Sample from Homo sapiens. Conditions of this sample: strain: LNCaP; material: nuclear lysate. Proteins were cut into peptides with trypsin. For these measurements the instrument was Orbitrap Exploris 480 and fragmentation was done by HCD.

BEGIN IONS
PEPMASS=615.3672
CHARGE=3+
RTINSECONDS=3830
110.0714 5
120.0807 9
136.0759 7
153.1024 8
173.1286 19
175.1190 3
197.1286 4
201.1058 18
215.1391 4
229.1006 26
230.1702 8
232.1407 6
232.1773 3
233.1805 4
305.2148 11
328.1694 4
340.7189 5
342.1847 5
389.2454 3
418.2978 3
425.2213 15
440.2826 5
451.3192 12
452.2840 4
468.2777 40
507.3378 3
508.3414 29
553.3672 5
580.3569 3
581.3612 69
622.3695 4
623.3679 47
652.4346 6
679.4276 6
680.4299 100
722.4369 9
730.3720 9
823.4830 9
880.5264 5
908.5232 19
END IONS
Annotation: immonium Y 136.0759 | internal VP 197.1286 | internal PM-CO 201.1058 | internal LT 215.1391 | internal PM 229.1006 | cleaved tag 305.2148 | internal VPM 328.1694 | internal PML 342.1847 | a_1 440.2826 | y_1 451.3192 | b_1 468.2777 | y_2 508.3414 | a_2 553.3672 | b_2 581.3612 | y_3 623.3679 | a_3 652.4346 | b_3 680.4299 | y_4 722.4369 | y_5 823.4830 | a_5 880.5264 | b_5 908.5232
Putative IDs: {"[TMTpro]-YIVPMLTVDGK[TMTpro]": "99%"}
Error: +1.3 ppm
Measured neutral mass: 1843.080 Da
Order taken from the database: P4-M5